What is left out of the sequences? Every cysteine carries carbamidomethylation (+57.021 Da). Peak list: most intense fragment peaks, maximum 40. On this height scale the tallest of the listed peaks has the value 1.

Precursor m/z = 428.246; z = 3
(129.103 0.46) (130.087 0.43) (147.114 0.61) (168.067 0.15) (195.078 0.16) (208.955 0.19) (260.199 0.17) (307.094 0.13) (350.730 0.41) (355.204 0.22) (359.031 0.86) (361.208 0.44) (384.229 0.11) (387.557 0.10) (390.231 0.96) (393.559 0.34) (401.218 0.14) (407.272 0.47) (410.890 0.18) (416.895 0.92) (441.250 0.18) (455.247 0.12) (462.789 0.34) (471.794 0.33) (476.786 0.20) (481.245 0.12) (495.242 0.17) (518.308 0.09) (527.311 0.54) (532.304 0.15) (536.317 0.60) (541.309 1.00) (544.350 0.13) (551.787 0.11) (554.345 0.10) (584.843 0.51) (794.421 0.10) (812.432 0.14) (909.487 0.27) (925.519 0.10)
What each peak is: 147.114 is y1, 260.199 is y2, 544.350 is y6, 350.730 is y7++, 407.272 is y8++, 471.794 is y9++, 536.317 is y10++, 584.843 is y11++, 390.231 is y11+++, 129.103 is y1-H2O, 130.087 is y1-NH3, 462.789 is y9-H2O++, 527.311 is y10-H2O++, 195.078 is b2-NH3
Match: NPEEIRGGGLLK
Assignment confidence: firm, 99%
Modified residues: none
Elemental formula: C55H95N17O18
Explained intensity: 48%
Cleavages seen: 8 of 11
Observed mass: 1281.716 Da

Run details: Source organism: Homo sapiens. Peptides were produced with trypsin as the protease. Dissociation method: HCD.